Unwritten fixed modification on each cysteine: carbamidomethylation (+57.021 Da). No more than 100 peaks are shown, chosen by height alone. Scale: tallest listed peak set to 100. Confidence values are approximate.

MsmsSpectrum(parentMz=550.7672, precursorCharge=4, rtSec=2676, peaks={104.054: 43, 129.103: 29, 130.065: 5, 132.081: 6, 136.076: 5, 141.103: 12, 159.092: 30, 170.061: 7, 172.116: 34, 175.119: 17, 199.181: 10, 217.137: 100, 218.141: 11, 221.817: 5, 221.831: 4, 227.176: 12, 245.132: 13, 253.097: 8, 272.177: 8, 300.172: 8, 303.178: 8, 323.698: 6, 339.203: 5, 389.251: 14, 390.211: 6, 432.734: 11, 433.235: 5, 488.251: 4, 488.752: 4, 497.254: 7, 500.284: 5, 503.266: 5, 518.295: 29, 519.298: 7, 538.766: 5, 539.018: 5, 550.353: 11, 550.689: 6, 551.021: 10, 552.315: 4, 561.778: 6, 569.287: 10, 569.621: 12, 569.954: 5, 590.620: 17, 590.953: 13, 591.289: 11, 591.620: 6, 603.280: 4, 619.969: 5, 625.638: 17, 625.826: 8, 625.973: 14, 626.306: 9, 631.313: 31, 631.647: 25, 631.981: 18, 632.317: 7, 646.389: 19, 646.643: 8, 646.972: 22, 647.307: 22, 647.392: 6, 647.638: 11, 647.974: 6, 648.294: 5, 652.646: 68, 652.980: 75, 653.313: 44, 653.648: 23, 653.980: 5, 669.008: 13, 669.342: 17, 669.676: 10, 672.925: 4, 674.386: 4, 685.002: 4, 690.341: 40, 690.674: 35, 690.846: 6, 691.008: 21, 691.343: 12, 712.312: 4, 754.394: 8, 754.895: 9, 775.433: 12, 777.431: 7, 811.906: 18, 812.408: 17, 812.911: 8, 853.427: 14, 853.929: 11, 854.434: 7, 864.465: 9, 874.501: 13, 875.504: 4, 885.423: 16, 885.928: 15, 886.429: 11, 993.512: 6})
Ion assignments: y1+ (175.119) | y3+ (389.251) | y4+ (518.295) | y5+ (646.389) | y5++ (323.698) | y6+ (777.431) | y7+ (864.465) | y7++ (432.734) | y8+ (993.512) | y8++ (497.254) | y9++ (561.778) | y10++ (625.826) | y11++ (690.341) | y12++ (754.394) | y12+++ (503.266) | y13++ (811.906) | y14++ (885.423) | y14+++ (590.620) | y15+++ (652.646) | b2+ (245.132) | b11++ (712.312) | y4-H2O+ (500.284) | y8-H2O++ (488.251) | y14-CH4SO++ (853.427) | a2+ (217.137) | LW-CO internal (272.177) | LW internal (300.172) | imm(M) (104.054) | imm(W) (159.092) | a2+ 13C (218.141) | y7++ 13C (433.235) | y8-H2O++ 13C (488.752) | y4+ 13C (519.298) | y14+++ 13C (590.953) | y14+++ 13C2 (591.289) | y14+++ 13C3 (591.620) | y15+++ 13C (652.980) | y15+++ 13C2 (653.313) | y15+++ 13C3 (653.648) | y11++ 13C (690.846) | y12++ 13C (754.895) | y13++ 13C (812.408) | y13++ 13C2 (812.911) | y14-CH4SO++ 13C (853.929) | y14-CH4SO++ 13C2 (854.434) | y14++ 13C (885.928) | y14++ 13C2 (886.429)
Possible sequences: {"MLWM(+15.99)DKEKEESMKETLR": "99%"}
Intensity explained: 58% | Cleavages seen: 14 of 16

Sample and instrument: Organism: Homo sapiens. Experimental condition: material: kidney tissue; method: LC-MS/MS, Q Exactive HF. The proteins underwent trypsin digestion. Acquired with HCD fragmentation.